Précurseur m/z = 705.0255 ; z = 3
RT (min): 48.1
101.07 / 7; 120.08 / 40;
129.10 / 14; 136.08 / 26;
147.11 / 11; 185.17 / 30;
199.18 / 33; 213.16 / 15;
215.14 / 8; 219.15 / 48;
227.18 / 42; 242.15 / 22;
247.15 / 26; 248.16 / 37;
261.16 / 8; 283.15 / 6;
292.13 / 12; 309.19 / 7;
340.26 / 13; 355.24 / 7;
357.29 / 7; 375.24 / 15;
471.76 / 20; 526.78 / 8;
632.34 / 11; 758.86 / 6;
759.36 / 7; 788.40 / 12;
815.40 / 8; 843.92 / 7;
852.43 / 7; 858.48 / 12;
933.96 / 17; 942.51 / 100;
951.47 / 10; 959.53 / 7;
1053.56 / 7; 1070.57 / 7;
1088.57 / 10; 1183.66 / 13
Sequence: VFYQENMIETPLREN(+0.98)TK, probability 98%
Intensity explained: 43%; Protein: DNA-directed RNA polymerase subunit epsilon (rnpZA, A0A1D2KQ32); Residues: 5-21; Measured neutral mass: 2112.055 Da
Fragment assignments:
y1 147.11
y2 248.16
y7 858.48
y8 959.53
y9 1088.57
y13 2+ 788.40
y14 2+ 852.43
y15 2+ 933.96
b2 247.15
y1-H2O 129.10
y9-H2O 1070.57
y10-H2O 1183.66
y14-NH3 2+ 843.92
a2 219.15
imm Q 101.07
imm F 120.08
imm Y 136.08

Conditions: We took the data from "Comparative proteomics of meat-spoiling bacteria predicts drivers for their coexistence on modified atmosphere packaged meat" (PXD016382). Sample conditions: material: bacterial cells; medium: meat simulation medium; time: exponential growth phase. For digestion, trypsin was used. Acquisition details: instrument Q Exactive HF-X, fragmentation HCD.